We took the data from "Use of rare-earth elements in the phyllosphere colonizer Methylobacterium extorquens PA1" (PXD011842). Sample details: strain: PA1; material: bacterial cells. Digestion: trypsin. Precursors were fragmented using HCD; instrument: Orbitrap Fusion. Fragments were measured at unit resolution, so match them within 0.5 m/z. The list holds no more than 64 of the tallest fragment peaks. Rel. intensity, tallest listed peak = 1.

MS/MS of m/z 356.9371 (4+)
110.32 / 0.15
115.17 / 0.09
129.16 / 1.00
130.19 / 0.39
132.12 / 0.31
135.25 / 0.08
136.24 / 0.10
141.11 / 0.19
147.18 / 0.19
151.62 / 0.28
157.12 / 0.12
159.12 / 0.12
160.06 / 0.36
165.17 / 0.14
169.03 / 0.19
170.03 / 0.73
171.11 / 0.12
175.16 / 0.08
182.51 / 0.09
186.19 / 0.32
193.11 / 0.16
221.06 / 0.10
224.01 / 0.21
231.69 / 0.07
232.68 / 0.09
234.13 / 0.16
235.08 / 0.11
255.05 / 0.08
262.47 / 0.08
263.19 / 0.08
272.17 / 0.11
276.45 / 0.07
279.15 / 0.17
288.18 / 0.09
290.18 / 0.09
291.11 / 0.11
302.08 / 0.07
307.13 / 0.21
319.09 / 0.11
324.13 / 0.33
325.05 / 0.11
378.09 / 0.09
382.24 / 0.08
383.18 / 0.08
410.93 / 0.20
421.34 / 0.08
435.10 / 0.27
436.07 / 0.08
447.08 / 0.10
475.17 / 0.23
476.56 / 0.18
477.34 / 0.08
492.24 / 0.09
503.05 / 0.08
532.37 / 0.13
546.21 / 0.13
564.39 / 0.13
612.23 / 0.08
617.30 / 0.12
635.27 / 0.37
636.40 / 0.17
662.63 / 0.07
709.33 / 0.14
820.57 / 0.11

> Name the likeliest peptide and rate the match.
1) WHPAIGKAEGSGSK (0.99)

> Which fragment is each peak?
129.16 [y_1-H2O], 147.18 [y_1], 159.12 [immonium W], 234.13 [y_2], 291.11 [y_3], 324.13 [b_2], 378.09 [y_4], 382.24 [y_8^2], 410.93 [y_9^2], 435.10 [y_5], 436.07 [y_5 13C], 492.24 [b_4], 503.05 [y_11^2], 546.21 [y_6-H2O], 564.39 [y_6], 635.27 [y_7], 636.40 [y_7 13C]